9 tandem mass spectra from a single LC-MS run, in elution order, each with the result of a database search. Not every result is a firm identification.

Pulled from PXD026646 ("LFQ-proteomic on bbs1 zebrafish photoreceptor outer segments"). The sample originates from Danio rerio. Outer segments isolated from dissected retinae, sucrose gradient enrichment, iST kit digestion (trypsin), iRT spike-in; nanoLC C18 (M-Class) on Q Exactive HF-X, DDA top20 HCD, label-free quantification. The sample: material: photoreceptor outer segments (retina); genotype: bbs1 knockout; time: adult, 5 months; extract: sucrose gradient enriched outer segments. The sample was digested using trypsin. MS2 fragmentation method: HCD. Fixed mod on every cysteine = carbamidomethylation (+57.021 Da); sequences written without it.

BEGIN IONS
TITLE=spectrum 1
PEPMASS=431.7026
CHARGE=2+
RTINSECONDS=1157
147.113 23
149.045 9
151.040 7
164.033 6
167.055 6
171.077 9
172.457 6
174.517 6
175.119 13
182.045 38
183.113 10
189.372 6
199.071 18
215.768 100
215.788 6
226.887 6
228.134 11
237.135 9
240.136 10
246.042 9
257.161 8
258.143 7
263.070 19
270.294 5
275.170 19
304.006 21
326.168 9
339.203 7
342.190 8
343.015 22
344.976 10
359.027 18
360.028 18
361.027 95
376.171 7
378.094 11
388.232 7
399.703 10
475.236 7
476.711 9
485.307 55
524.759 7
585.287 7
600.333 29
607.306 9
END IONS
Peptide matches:
1. DM(ox)DPIQK [98%]
Assigned peaks: 147.113 (y1); 275.170 (y2); 485.307 (y4); 600.333 (y5); 263.070 (b2); 378.094 (b3); 257.161 (y2-H2O); 258.143 (y2-NH3); 199.071 (b2-CH4SO); 399.703 (p-CH4SO²⁺); 326.168 (int(DPI)); 339.203 (int(PIQ))

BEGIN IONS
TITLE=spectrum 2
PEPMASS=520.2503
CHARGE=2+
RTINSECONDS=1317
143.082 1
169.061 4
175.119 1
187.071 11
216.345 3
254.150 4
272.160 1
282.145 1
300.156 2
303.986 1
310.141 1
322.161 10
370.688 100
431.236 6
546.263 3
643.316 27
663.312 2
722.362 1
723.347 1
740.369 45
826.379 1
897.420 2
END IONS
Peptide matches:
1. AAAYEQQMK [90%]
Assigned peaks: 663.312 (y5); 826.379 (y6); 897.420 (y7); 143.082 (b2)
Likely interfering peptide: EGIPPDQQR/2 at m/z 520.26, with 175.119 (y1); 187.071 (b2); 300.156 (b3); 431.236 (y3); 546.263 (y4); 643.316 (y5); 740.369 (y6)

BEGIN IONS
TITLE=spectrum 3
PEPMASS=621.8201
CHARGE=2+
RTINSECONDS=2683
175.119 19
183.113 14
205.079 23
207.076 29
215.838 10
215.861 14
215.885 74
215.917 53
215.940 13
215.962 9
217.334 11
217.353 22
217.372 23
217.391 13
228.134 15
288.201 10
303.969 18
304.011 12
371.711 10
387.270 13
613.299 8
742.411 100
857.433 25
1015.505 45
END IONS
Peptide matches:
1. LNGTDPEEVIR [99%]
Assigned peaks: 175.119 (y1); 288.201 (y2); 387.270 (y3); 742.411 (y6); 371.711 (y6²⁺); 857.433 (y7); 1015.505 (y9); 228.134 (b2); 613.299 (p-NH3²⁺)

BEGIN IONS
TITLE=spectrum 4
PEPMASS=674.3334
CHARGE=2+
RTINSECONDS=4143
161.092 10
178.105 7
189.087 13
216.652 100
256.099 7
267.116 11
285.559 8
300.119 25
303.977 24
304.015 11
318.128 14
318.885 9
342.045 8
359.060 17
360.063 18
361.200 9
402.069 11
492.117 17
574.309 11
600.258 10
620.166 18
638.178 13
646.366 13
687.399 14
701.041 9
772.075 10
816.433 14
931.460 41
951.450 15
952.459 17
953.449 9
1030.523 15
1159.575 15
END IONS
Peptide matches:
1. TSEVDELNVWR [99%]
Assigned peaks: 361.200 (y2); 574.309 (y4); 687.399 (y5); 816.433 (y6); 931.460 (y7); 1030.523 (y8); 1159.575 (y9); 189.087 (b2); 318.128 (b3); 300.119 (b3-H2O); 161.092 (a2)

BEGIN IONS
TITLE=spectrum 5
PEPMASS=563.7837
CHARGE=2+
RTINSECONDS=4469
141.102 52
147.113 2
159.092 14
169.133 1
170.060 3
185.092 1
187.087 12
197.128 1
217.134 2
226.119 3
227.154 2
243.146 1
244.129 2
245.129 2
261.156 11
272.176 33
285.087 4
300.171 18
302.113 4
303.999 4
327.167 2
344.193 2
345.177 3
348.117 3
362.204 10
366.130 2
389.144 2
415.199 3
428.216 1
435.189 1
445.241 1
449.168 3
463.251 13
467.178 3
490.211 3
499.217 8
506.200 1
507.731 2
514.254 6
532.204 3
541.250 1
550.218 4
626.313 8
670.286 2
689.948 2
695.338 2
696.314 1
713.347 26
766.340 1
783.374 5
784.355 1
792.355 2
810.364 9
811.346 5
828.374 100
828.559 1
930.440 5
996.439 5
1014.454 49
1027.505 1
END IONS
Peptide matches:
1. VPFLESCFK [90%]
Assigned peaks: 147.113 (y1); 541.250 (y4); 670.286 (y5); 783.374 (y6); 930.440 (y7); 1027.505 (y8); 514.254 (y8²⁺); 197.128 (b2); 344.193 (b3); 766.340 (y6-NH3); 169.133 (a2)

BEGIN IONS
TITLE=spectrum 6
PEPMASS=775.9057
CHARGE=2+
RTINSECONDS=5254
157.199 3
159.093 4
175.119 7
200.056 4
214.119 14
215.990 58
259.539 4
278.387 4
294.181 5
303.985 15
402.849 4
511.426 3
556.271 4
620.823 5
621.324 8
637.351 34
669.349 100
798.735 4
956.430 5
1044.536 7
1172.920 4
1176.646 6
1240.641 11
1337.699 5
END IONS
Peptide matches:
1. VNPPVFDM(ox)ALYLR [90%]
Assigned peaks: 175.119 (y1); 1044.536 (y8); 1240.641 (y10); 620.823 (y10²⁺); 1337.699 (y11); 669.349 (y11²⁺); 214.119 (b2); 1176.646 (y10-CH4SO); 637.351 (y11-CH4SO²⁺); 294.181 (int(PPV)); 621.324 (y10²⁺ iso1)

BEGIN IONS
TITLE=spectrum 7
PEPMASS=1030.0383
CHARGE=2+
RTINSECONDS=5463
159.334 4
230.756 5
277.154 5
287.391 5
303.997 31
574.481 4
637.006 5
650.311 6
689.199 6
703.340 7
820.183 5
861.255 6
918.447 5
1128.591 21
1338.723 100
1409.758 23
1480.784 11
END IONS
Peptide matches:
1. YLSSQAAPLPLTAAEEELR [90%]
Assigned peaks: 918.447 (y8); 1128.591 (y10); 1338.723 (y12); 1409.758 (y13); 1480.784 (y14); 277.154 (b2); 650.311 (b6); 703.340 (b7-H2O)

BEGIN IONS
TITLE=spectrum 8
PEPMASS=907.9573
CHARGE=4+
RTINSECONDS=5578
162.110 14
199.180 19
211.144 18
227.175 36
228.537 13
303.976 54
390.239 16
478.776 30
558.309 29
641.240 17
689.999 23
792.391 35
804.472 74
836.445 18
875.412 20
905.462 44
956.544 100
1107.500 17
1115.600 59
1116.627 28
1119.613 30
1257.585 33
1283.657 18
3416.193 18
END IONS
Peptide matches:
1. LLQHAQIPPEDSDIISNMAHM(ox)GVPIISEQATTR [35%]
2. LLQHAQIPPEDSDIISNM(ox)AHMGVPIISEQATTR [20%]
3. other [45%]
Assigned peaks (first sequence): 792.391 (y7); 905.462 (y8); 1115.600 (y10); 558.309 (y10²⁺); 227.175 (b2); 804.472 (b7); 1257.585 (b23²⁺); 199.180 (a2); 211.144 (int(IP)); 641.240 (int(PPEDSD))

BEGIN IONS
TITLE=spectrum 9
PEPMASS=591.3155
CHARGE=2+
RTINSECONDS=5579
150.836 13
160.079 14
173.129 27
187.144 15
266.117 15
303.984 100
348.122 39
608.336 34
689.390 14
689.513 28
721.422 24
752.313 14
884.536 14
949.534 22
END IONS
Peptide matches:
1. MTDIIGGLFSK [90%]
Assigned peaks: 608.336 (y6); 721.422 (y7); 949.534 (y9); 348.122 (b3)